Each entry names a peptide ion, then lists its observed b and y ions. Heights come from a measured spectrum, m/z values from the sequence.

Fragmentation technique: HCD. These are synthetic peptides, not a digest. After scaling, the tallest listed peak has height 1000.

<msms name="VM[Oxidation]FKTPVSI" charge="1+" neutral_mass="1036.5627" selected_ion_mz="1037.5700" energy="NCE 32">
<mz_array>219.134 247.111 394.180 415.255 516.303 522.274 623.322 644.398 791.466 819.443 906.475</mz_array>
<intensity_array>50 726 476 353 235 323 1000 129 182 132 54</intensity_array>
<assignment>"y_2" "b_2" "b_3" "y_4" "y_5" "b_4" "b_5" "y_6" "y_7" "b_7" "b_8"</assignment>
</msms>

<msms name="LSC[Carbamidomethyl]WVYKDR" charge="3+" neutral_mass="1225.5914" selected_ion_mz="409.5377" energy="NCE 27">
<mz_array>175.119 201.123 209.624 290.146 291.156 340.690 361.154 418.241 433.730 469.234 513.745 547.233 557.261 581.304 646.302 680.373 866.452 1026.483</mz_array>
<intensity_array>93 41 2 45 21 13 6 96 147 1 305 6 1000 369 1 297 255 1</intensity_array>
<assignment>"y_1" "b_2" "y_3 2+" "y_2" "y_4 2+" "y_5 2+" "b_3" "y_3" "y_6 2+" "b_7 2+" "y_7 2+" "b_4" "y_8 2+" "y_4" "b_5" "y_5" "y_6" "y_7"</assignment>
</msms>

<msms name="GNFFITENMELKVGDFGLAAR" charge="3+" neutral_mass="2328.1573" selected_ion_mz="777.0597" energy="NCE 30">
<mz_array>172.072 175.119 246.156 317.193 319.140 466.208 487.299 579.293 634.367 749.394 806.416 875.943 905.484 1033.579</mz_array>
<intensity_array>48 169 66 81 157 63 188 179 455 185 746 1000 449 193</intensity_array>
<assignment>"b_2" "y_1" "y_2" "y_3" "b_3" "b_4" "y_5" "b_5" "y_6" "y_7" "y_8" "y_16 2+" "y_9" "y_10"</assignment>
</msms>

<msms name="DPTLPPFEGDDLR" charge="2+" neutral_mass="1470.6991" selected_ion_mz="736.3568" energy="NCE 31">
<mz_array>175.119 213.087 288.203 314.135 403.230 427.219 474.725 523.251 575.278 704.321 851.389 948.442 1045.495 1158.579 1259.627</mz_array>
<intensity_array>44 50 259 261 45 50 83 457 52 25 41 160 1000 36 13</intensity_array>
<assignment>"y_1" "b_2" "y_2" "b_3" "y_3" "b_4" "y_8 2+" "y_9 2+" "y_5" "y_6" "y_7" "y_8" "y_9" "y_10" "y_11"</assignment>
</msms>

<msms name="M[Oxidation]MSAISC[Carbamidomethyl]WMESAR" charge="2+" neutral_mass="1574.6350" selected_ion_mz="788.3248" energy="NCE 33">
<mz_array>175.119 246.156 279.083 333.188 366.115 437.152 462.231 593.271 779.350 939.381 1026.413 1139.497 1210.534 1297.566</mz_array>
<intensity_array>366 60 400 227 196 150 175 148 150 229 1000 376 200 725</intensity_array>
<assignment>"y_1" "y_2" "b_2" "y_3" "b_3" "b_4" "y_4" "y_5" "y_6" "y_7" "y_8" "y_9" "y_10" "y_11"</assignment>
</msms>

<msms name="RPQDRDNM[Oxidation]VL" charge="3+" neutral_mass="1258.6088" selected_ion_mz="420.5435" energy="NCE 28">
<mz_array>132.102 231.170 254.161 327.178 384.691 441.712 497.247 515.230 564.764</mz_array>
<intensity_array>139 17 22 6 59 1000 21 881 171</intensity_array>
<assignment>"y_1" "y_2" "b_2" "b_5 2+" "b_6 2+" "b_7 2+" "b_4" "b_8 2+" "b_9 2+"</assignment>
</msms>

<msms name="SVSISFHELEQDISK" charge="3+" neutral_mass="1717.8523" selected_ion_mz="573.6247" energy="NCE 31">
<mz_array>147.113 187.108 234.145 274.140 347.229 462.256 549.775 590.314 623.309 666.825 719.357 723.367 758.383 766.883 816.417 832.441 961.484 1098.543 1245.611 1332.643</mz_array>
<intensity_array>76 308 225 44 103 60 281 59 106 385 86 106 59 1000 23 136 194 132 22 66</intensity_array>
<assignment>"y_1" "b_2" "y_2" "b_3" "y_3" "y_4" "y_9 2+" "y_5" "y_10 2+" "y_11 2+" "y_6" "y_12 2+" "b_7" "y_13 2+" "y_14 2+" "y_7" "y_8" "y_9" "y_10" "y_11"</assignment>
</msms>

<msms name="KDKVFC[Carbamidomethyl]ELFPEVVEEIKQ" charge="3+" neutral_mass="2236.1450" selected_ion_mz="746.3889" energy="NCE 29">
<mz_array>147.076 244.129 275.171 372.224 388.255 454.221 471.293 510.763 517.298 535.790 584.297 609.324 618.361 632.823 646.341 697.345 745.409 746.879 778.392 796.413 844.477 860.934 907.434 925.456 973.520 981.998 1020.518 1046.045 1070.573 1167.587 1217.641</mz_array>
<intensity_array>1000 248 310 37 143 109 68 294 80 967 255 146 133 46 237 168 244 491 61 301 238 48 106 140 131 39 316 86 731 528 85</intensity_array>
<assignment>"y_1" "b_2" "y_2" "b_3" "y_3" "b_7 2+" "b_4" "b_8 2+" "y_4" "y_9 2+" "b_9 2+" "y_10 2+" "b_5" "b_10 2+" "y_5" "b_11 2+" "y_6" "b_12 2+" "b_6" "b_13 2+" "y_7" "b_14 2+" "b_7" "b_15 2+" "y_8" "b_16 2+" "b_8" "b_17 2+" "y_9" "b_9" "y_10"</assignment>
</msms>

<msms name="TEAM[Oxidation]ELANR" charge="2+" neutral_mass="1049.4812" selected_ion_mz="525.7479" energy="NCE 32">
<mz_array>175.119 231.098 289.162 302.135 360.199 375.184 410.703 473.283 602.326 749.361 820.398</mz_array>
<intensity_array>326 911 173 273 444 200 191 526 842 424 1000</intensity_array>
<assignment>"y_1" "b_2" "y_2" "b_3" "y_3" "y_6 2+" "y_7 2+" "y_4" "y_5" "y_6" "y_7"</assignment>
</msms>

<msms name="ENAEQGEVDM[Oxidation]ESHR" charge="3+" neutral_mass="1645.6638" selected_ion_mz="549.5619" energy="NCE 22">
<mz_array>175.119 200.109 244.093 312.178 315.130 338.148 395.661 399.210 444.173 445.195 509.717 538.227 572.231 602.257 666.778 675.288 702.296 758.295 759.318 790.315 889.383 1075.447</mz_array>
<intensity_array>6 1 51 4 20 11 35 4 11 79 38 1000 3 509 294 7 303 3 28 13 6 3</intensity_array>
<assignment>"y_1" "y_3 2+" "b_2" "y_2" "b_3" "y_5 2+" "y_6 2+" "y_3" "b_4" "y_7 2+" "y_8 2+" "y_9 2+" "b_5" "y_10 2+" "y_11 2+" "y_5" "y_12 2+" "b_7" "y_13 2+" "y_6" "y_7" "y_9"</assignment>
</msms>

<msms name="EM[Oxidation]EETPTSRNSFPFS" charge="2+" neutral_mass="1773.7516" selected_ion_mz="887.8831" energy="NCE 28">
<mz_array>253.118 277.085 350.171 406.128 497.239 535.170 570.278 636.218 639.767 713.301 761.828 854.416 941.448 1042.495 1139.548 1191.495 1240.596 1278.527 1369.638 1425.595 1498.681</mz_array>
<intensity_array>171 183 1000 96 72 77 20 41 27 13 19 40 61 30 972 17 259 61 76 459 132</intensity_array>
<assignment>"y_2" "b_2" "y_3" "b_3" "y_4" "b_4" "y_10 2+" "b_5" "b_11 2+" "b_12 2+" "b_13 2+" "y_7" "y_8" "y_9" "y_10" "b_10" "y_11" "b_11" "y_12" "b_12" "y_13"</assignment>
</msms>

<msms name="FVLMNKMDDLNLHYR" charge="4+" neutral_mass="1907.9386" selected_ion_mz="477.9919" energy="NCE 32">
<mz_array>175.119 238.124 247.144 294.666 338.182 351.688 360.228 408.230 435.552 465.743 473.566 475.241 517.247 523.257 554.941 587.964 588.325 588.777 652.824 702.368 709.846 775.366 815.452 831.908 930.479 1045.506 1176.547</mz_array>
<intensity_array>652 201 500 130 551 136 55 233 66 142 234 1000 237 198 448 72 479 371 481 643 464 366 163 50 175 358 389</intensity_array>
<assignment>"y_1" "y_3 2+" "b_2" "y_4 2+" "y_2" "y_5 2+" "b_3" "y_6 2+" "y_10 3+" "y_7 2+" "y_11 3+" "y_3" "y_12 3+" "y_8 2+" "y_13 3+" "y_14 3+" "y_4" "y_9 2+" "y_10 2+" "y_5" "y_11 2+" "y_12 2+" "y_6" "y_13 2+" "y_7" "y_8" "y_9"</assignment>
</msms>